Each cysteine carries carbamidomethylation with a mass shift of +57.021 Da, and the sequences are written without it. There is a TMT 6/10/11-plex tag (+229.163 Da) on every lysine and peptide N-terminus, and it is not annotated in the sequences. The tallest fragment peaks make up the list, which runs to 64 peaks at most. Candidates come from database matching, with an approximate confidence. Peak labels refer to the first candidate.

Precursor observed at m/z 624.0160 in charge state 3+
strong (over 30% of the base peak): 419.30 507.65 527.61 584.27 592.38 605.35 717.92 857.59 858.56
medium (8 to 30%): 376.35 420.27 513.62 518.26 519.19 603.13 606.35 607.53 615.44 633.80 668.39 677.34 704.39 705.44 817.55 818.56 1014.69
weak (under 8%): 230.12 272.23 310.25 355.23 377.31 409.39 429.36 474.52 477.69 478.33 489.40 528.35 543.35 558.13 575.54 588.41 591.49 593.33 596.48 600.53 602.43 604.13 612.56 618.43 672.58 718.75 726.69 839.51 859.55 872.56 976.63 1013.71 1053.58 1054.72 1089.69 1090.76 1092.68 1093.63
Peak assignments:
* 419.30 = y3 +PM[+15.9949]R
* 518.26 = y4 +V
* 605.35 = y5 +S
* 704.39 = y6 +V
* 817.55 = y7 +L
* 409.39 = y7++
* 1013.71 = y9 +PV
* 507.65 = y9++
* 543.35 = b3 +AIE
* 857.59 = b6 +EGQ
* 1053.58 = b8 +PV
* 527.61 = b8++
* 584.27 = b9++ +L
* 633.80 = b10++ +V
* 677.34 = b11++ +S
* 588.41 = y5-NH3
* 420.27 = y3 iso1
Putative IDs: {"AIEEGQPVLVSVPM[+15.9949]R": 0.99}
Calculated monoisotopic mass: 1869.0233 Da; Error: +1.5 ppm; Matched intensity: 46%; Backbone bonds with an ion: 7 of 14; Taxon: Homo sapiens; Precursor neutral mass: 1869.026 Da

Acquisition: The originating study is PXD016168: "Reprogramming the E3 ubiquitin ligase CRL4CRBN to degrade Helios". Sample: Homo sapiens. Recorded for this sample: run type: fraction series; strain: Jurkat; material: cells; health: T-cell acute lymphoblastic leukemia cell line; time: 4 hours; tmt channels: vehicle (DMSO) x3, ALV1 1 µM, ALV2 1 µM; fraction: 20. The enzyme used for digestion was trypsin. Fragmentation was carried out by CID, with Orbitrap Fusion Lumos as the instrument. Fragment tolerance: 0.5 m/z.